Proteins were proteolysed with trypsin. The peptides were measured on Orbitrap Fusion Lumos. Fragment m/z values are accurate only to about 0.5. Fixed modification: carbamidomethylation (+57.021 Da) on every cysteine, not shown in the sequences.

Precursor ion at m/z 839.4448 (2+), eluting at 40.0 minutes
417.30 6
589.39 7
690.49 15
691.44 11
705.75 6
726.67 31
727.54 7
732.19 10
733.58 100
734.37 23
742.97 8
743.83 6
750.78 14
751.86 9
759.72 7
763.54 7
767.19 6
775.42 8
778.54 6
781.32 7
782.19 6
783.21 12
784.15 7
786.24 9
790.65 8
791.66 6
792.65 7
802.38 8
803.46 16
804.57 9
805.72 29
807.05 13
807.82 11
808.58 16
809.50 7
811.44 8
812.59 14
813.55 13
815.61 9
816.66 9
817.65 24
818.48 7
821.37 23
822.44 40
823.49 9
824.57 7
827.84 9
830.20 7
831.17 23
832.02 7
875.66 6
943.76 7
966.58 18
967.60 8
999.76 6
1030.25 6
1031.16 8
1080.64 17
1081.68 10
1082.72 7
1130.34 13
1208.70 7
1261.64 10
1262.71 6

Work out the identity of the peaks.
m/z 417.30: y3 +ELR
m/z 589.39: y5 +GD
m/z 690.49: y6 +T
m/z 803.46: y7 +I
m/z 966.58: y8 +Y
m/z 1080.64: y9 +N
m/z 1208.70: y10 +K
m/z 726.67: y13++ +AGD
m/z 783.21: y14++ +L
m/z 875.66: b8
m/z 1261.64: b12
m/z 804.57: y7 13C
m/z 967.60: y8 13C
m/z 1081.68: y9 13C
m/z 1262.71: b12 13C

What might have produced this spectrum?
ILAGDKNYITGDELR
Estimated probability: 99%

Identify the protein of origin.
Alpha-actinin-1 (Actn1, Q9Z1P2), residues 835 to 849.

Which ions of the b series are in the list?
b8 and b12.

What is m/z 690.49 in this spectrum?
Peak at m/z 690.49, assigned y6: the last 6 residues (TGDELR), charge 1+.